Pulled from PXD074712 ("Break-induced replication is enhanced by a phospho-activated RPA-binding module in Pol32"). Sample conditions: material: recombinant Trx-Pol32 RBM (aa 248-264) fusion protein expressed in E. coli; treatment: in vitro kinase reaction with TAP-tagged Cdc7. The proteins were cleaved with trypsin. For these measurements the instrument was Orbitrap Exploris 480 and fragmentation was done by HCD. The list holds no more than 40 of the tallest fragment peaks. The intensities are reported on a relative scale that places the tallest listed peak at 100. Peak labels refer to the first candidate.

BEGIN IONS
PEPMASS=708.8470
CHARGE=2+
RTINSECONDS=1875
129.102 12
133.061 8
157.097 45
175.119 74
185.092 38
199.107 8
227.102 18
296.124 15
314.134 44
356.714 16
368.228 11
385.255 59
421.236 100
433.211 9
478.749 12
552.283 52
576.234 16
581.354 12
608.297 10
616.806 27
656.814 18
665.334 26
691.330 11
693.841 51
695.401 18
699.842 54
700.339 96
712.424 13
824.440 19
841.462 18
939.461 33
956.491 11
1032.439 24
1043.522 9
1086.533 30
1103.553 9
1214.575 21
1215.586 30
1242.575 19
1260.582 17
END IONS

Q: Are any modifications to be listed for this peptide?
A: None.

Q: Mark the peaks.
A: 157.097 [a2], 175.119 [y1], 185.092 [b2], 199.107 [internal PE-CO], 227.102 [internal PE], 296.124 [b3-H2O], 314.134 [b3], 356.714 [y6^2], 368.228 [y3-NH3], 385.255 [y3], 421.236 [y7^2], 478.749 [y8^2], 552.283 [y9^2], 576.234 [b5], 581.354 [y5-NH3], 608.297 [y10-NH3^2], 616.806 [y10^2], 656.814 [y11-NH3^2], 665.334 [y11^2], 695.401 [y6-NH3], 699.842 [p-H2O^2], 700.339 [p-NH3^2], 712.424 [y6], 824.440 [y7-NH3], 841.462 [y7], 939.461 [y8-NH3], 956.491 [y8], 1032.439 [b9], 1086.533 [y9-NH3], 1103.553 [y9], 1214.575 [a11], 1215.586 [y10-NH3], 1242.575 [b11]

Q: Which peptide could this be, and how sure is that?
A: SPEFDENGRPLR
Certainty: confident